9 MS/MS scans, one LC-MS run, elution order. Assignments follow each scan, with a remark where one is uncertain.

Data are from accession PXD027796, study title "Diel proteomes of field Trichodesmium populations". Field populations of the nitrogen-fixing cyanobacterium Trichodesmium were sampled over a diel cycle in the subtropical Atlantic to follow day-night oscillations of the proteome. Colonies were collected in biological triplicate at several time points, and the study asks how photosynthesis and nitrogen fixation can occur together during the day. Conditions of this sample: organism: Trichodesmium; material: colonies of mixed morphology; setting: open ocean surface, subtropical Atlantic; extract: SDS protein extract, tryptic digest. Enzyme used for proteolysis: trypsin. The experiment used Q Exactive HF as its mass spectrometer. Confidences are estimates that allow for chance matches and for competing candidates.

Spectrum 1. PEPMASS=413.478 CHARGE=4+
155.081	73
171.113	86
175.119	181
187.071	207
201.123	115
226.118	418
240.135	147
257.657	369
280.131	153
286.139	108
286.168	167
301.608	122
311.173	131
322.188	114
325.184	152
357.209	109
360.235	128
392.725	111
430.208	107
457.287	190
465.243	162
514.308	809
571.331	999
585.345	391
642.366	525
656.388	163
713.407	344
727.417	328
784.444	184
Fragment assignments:
175.119 → y1
360.235 → y2
514.308 → y4
257.657 → y4(2+)
571.331 → y5
286.168 → y5(2+)
642.366 → y6
713.407 → y7
357.209 → y7(2+)
784.444 → y8
392.725 → y8(2+)
240.135 → b2-H2O
465.243 → b4-H2O
311.173 → b6-H2O(2+)
155.081 → internal GP
171.113 → internal VA
187.071 → internal GE
226.118 → internal PQ
286.139 → internal VGE
325.184 → internal PQV
Top candidate: EKPQVGEVAAAGPGK(+57.02)R
Confidence in the match: unlikely
Not ruled out: none close
Neutral mass: 1649.883 Da

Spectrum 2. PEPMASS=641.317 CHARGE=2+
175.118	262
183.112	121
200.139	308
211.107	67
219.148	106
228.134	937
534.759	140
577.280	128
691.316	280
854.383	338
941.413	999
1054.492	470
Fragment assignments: -
Top candidate: unassigned
Neutral mass: 1280.619 Da

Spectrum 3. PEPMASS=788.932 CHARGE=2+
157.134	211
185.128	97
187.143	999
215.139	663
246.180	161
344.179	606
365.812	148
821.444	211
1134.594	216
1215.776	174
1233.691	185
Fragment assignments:
246.180 → y2
821.444 → y7
1134.594 → y10
1233.691 → y11
215.139 → b2
344.179 → b3
187.143 → a2
Top candidate: TIEVGQKLQ(+0.98)GFEVK
Confidence in the match: likely
Not ruled out: TIEVGQ(+0.98)KLQGFEVK [unlikely]
Same sequence; the site is what is uncertain.
Neutral mass: 1575.849 Da

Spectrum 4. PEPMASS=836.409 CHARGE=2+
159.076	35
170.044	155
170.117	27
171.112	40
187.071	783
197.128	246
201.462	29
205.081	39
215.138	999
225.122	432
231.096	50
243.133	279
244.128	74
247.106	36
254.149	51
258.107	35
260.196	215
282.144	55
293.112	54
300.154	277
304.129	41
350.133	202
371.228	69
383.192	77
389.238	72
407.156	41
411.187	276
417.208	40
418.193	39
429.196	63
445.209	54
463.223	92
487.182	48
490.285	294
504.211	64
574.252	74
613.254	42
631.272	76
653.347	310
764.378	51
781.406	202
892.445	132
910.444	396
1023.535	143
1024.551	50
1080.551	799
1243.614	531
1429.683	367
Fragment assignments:
260.196 → y2
389.238 → y3
490.285 → y4
653.347 → y5
781.406 → y6
910.444 → y7
1023.535 → y8
1080.551 → y9
1243.614 → y10
1429.683 → y12
243.133 → b2
300.154 → b3
429.196 → b4
371.228 → y3-H2O
764.378 → y6-NH3
892.445 → y7-H2O
225.122 → b2-H2O
282.144 → b3-H2O
411.187 → b4-H2O
574.252 → b5-H2O
631.272 → b6-H2O
215.138 → a2
159.076 → internal GE-CO
171.112 → internal LG
187.071 → internal GE
231.096 → internal TE
258.107 → internal Q(+0.98)Q
293.112 → internal EY
350.133 → internal GEY
407.156 → internal GEYG
Top candidate: ELGEYGLQ(+0.98)QYTEIK
Confidence in the match: confident
Not ruled out: none close
Modifications: deamidation on Q8
Elemental formula: C75H114N16O27
Matched intensity: 86%
Neutral mass: 1670.803 Da

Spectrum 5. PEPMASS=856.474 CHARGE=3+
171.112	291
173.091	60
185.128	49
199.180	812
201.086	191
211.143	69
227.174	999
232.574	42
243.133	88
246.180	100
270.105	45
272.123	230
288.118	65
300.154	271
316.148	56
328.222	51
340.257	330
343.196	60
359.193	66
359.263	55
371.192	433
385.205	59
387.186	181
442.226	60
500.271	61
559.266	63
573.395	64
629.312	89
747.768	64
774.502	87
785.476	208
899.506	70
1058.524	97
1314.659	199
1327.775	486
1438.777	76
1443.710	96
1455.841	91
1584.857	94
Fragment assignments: -
Top candidate: unassigned
Neutral mass: 2566.400 Da

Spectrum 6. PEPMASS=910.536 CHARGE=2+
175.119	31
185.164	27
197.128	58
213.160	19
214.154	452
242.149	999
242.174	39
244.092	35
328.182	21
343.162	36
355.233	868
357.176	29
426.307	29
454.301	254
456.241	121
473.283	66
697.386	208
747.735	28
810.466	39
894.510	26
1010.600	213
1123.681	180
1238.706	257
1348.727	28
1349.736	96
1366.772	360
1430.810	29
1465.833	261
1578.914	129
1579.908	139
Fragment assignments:
175.119 → y1
473.283 → y4
1010.600 → y9
1123.681 → y10
1238.706 → y11
1366.772 → y12
1465.833 → y13
1578.914 → y14
242.149 → b2
355.233 → b3
454.301 → b4
697.386 → b6
810.466 → b7
894.510 → y8-NH3
1349.736 → y12-NH3
214.154 → a2
426.307 → a4
185.164 → internal LV-CO
197.128 → internal VP
213.160 → internal LV
244.092 → internal QD
343.162 → internal VQD
357.176 → internal QDL
456.241 → internal LVQD
1579.908 → y14 iso1
Top candidate: (+57.02)-IALVQDLVPVLEQVAR
Confidence in the match: likely
Not ruled out: none close
Neutral mass: 1819.057 Da

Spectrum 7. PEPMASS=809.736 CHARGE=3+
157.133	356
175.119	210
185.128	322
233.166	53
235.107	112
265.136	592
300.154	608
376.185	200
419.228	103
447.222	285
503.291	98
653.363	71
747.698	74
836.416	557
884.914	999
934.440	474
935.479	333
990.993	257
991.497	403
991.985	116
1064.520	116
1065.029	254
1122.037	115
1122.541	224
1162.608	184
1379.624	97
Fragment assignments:
175.119 → y1
503.291 → y4
836.416 → y7
935.479 → y8
1162.608 → y10
884.914 → y15(2+)
934.440 → y16(2+)
990.993 → y17(2+)
1064.520 → y18(2+)
1122.037 → y19(2+)
185.128 → b2
300.154 → b3
447.222 → b4
1379.624 → b12
157.133 → a2
419.228 → a4
376.185 → internal LDF
991.497 → y17(2+) iso1
1065.029 → y18(2+) iso1
1122.541 → y19(2+) iso1
Top candidate: ALDFIVPGEWDNLVGFENTIR and a sodium ion in place of a proton (+21.982 Da), position not fixed by the fragments
Confidence in the match: probable
Not ruled out: none close
Neutral mass: 2426.186 Da

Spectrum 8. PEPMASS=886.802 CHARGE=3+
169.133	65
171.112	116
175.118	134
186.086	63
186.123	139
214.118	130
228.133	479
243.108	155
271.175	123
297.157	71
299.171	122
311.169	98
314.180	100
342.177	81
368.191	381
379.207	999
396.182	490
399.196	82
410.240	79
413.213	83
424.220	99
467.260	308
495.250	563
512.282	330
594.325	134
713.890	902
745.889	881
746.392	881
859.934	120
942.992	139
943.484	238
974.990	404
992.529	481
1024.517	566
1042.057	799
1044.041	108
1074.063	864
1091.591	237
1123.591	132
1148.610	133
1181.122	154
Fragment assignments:
175.118 → y1
379.207 → y3
745.889 → y13(2+)
1074.063 → y19(2+)
1123.591 → y20(2+)
171.112 → b2
228.133 → b3
299.171 → b4
413.213 → b5
512.282 → b6
713.890 → y13-CH4SO(2+)
1042.057 → y19-CH4SO(2+)
1091.591 → y20-CH4SO(2+)
396.182 → b5-NH3
495.250 → b6-NH3
271.175 → a4
186.086 → internal AN
186.123 → internal NV-CO
214.118 → internal NV
243.108 → internal GAN
342.177 → internal GANV
746.392 → y13(2+) iso1
Top candidate: GLGANVIVTEVDPVRAIEAIM(+15.99)DGFR
Confidence in the match: unlikely
Not ruled out: none close
Neutral mass: 2657.384 Da

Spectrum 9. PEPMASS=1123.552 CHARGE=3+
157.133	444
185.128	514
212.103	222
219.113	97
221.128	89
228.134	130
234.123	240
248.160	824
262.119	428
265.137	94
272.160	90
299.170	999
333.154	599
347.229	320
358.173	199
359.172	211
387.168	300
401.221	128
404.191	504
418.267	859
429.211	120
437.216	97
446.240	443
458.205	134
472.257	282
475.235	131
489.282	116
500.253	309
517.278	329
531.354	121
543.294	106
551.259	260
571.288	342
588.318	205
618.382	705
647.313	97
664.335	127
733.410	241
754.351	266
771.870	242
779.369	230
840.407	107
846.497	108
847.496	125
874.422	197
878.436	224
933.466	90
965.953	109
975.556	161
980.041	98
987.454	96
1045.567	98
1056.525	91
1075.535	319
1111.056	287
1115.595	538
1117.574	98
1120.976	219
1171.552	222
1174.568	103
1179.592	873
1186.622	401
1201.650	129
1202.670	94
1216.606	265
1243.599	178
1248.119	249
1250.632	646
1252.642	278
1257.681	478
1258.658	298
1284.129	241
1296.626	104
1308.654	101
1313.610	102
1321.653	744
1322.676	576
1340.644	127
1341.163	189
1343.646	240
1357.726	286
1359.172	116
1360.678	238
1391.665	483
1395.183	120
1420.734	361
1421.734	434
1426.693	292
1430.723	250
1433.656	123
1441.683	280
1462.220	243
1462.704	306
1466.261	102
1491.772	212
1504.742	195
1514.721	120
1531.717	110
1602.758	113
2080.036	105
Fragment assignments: -
Top candidate: none found
Neutral mass: 3367.634 Da